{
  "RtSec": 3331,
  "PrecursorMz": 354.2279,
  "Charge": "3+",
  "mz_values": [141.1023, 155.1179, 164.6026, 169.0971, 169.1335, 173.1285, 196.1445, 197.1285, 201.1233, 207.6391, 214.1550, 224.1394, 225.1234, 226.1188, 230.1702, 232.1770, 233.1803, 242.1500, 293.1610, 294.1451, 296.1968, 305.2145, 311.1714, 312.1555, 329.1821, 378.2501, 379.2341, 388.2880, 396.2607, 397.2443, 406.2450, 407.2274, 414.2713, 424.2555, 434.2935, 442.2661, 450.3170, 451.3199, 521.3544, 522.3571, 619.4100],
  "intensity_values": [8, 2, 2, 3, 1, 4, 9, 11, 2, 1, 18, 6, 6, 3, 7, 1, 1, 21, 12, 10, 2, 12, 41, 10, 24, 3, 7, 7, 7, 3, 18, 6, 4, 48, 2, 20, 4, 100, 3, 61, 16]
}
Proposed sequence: QISLPAK(+304.21)
Confidence in the match: almost certain
Chemical formula: C42[13C]7H86N10[15N]2O13
Backbone bonds with an ion: 5 of 6
Measured neutral mass: 1059.662 Da
Peaks accounted for:
451.3199 → y1
522.3571 → y2
619.4100 → y3
242.1500 → b2
329.1821 → b3
442.2661 → b4
434.2935 → y1-NH3
224.1394 → b2-H2O
225.1234 → b2-NH3
311.1714 → b3-H2O
312.1555 → b3-NH3
424.2555 → b4-H2O
214.1550 → a2
414.2713 → a4
141.1023 → int(PA-CO)
169.0971 → int(PA)
173.1285 → int(IS-CO)
201.1233 → int(IS)
305.2145 → intact tag

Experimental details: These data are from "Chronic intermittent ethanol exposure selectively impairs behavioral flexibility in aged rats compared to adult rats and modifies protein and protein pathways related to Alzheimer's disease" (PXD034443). The sample comes from Rattus norvegicus. The sample: material: hippocampus; time: young adult (8 weeks old at start); tmt mix: ethanol gavage and water gavage rats; fraction: 1. Enzyme: trypsin. Run on Q Exactive HF.